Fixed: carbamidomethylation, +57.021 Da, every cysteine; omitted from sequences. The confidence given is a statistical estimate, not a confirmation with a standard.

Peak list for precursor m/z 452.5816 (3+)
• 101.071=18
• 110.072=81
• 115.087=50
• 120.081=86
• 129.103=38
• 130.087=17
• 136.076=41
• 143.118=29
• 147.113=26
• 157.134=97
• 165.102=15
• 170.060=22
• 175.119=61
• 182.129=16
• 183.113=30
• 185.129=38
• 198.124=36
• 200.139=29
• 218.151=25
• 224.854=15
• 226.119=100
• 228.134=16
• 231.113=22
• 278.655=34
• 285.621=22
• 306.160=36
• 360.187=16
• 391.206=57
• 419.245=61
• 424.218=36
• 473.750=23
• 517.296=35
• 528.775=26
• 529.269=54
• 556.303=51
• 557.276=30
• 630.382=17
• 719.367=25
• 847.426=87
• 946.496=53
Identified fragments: 175.12 -> y1; 306.16 -> y2; 419.25 -> y3; 556.30 -> y4; 278.66 -> y4^2; 719.37 -> y5; 360.19 -> y5^2; 847.43 -> y7; 424.22 -> y7^2; 946.50 -> y8; 473.75 -> y8^2; 391.21 -> y10^3; 185.13 -> b2; 529.27 -> y9-NH3^2; 157.13 -> a2; 198.12 -> int PQ-CO; 200.14 -> int QV-CO; 226.12 -> int PQ; 228.13 -> int QV; 101.07 -> imm(Q); 110.07 -> imm(H); 136.08 -> imm(Y)
Top candidate: LAPQVGAYHLMR
Chance of being right: 99%
Lower-ranked matches: none
Chemical formula: C61H98N18O15S
Calculated monoisotopic mass: 1354.7180 Da
Matched intensity: 67%
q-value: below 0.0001
Protein match: Alanine dehydrogenase (ald, A0ABY6IHQ3)
Position in protein: 139-150
Species: Streptomyces peucetius

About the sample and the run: This one is from Streptomyces peucetius subsp. caesius. Digestion: trypsin. Instrument: Q Exactive HF (fragmentation by HCD).